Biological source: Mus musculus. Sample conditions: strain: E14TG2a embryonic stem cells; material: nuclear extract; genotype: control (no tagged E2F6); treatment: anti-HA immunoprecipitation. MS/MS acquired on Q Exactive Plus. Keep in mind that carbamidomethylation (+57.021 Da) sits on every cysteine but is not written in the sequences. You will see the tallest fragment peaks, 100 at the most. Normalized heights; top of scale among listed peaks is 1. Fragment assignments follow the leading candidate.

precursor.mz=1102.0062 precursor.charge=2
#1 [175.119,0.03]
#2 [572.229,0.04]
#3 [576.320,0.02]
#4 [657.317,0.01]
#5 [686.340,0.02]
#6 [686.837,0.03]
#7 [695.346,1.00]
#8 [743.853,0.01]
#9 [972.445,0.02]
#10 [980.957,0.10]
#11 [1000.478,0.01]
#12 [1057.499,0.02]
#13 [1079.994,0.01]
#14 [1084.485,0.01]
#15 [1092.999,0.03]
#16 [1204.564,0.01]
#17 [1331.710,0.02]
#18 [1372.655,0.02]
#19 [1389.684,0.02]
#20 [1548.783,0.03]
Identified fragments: none
Top candidate: no confident match